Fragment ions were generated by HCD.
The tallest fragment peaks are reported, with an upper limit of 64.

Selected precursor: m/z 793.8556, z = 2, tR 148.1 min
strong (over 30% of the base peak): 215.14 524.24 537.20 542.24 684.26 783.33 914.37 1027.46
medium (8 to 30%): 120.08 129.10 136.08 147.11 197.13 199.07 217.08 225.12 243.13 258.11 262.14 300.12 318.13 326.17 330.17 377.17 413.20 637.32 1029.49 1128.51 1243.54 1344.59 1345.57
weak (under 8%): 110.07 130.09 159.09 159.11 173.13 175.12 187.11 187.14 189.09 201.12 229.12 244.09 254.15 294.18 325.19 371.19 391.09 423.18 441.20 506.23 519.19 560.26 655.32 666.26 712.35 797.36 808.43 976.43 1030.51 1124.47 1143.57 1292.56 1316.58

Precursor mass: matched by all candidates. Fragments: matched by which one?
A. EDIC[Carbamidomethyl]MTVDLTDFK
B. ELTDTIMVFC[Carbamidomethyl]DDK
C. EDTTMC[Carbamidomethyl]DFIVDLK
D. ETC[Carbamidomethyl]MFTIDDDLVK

Candidate B.

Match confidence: 99%
Matched peaks: 147.11: y1, 262.14: y2, 377.17: y3, 537.20: y4, 684.26: y5, 783.33: y6, 914.37: y7, 1027.46: y8, 1128.51: y9, 1243.54: y10, 1344.59: y11, 243.13: b2, 560.26: b5, 129.10: y1-18, 130.09: y1-17, 519.19: y4-18, 666.26: y5-18, 225.12: b2-18, 326.17: b3-18, 441.20: b4-18, 542.24: b5-18, 655.32: b6-18, 215.14: a2, 189.09: internal TD-28, 199.07: internal TD-18, 217.08: internal TD, 300.12: internal TDT-18, 318.13: internal TDT, 330.17: internal LTD, 391.09: internal C[Carbamidomethyl]DD, 120.08: Imm-F